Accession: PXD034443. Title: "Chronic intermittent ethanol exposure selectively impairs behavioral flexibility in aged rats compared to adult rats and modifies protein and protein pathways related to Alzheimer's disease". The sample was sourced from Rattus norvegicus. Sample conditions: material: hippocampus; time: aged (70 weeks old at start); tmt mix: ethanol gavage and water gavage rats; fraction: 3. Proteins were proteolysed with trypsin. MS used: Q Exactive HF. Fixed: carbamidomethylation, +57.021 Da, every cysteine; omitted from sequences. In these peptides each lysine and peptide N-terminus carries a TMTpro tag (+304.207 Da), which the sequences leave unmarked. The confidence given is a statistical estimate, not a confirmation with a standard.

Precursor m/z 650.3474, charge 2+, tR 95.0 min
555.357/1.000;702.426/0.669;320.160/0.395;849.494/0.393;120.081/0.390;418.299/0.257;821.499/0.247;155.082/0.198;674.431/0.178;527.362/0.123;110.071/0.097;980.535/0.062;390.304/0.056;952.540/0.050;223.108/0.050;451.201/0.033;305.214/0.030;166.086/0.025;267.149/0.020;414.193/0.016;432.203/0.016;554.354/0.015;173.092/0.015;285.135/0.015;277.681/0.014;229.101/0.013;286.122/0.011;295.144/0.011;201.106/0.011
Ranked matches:
#1 LHFFMPGF (99%)
Precursor mass error: -0.3 ppm
Share of listed intensity explained: 99%
Specificity: one end was not made by the enzyme
Fragment assignments: 110.071 -> immonium H, 120.081 -> immonium F, 155.082 -> int PG, 166.086 -> y1, 201.106 -> int MP-CO, 223.108 -> y2, 229.101 -> int MP, 267.149 -> int FF-CO, 285.135 -> int HF, 286.122 -> int MPG, 295.144 -> int FF, 305.214 -> cleaved tag, 320.160 -> y3, 390.304 -> a1, 418.299 -> b1, 432.203 -> int HFF, 451.201 -> y4, 527.362 -> a2, 555.357 -> b2, 674.431 -> a3, 702.426 -> b3, 821.499 -> a4, 849.494 -> b4, 952.540 -> a5, 980.535 -> b5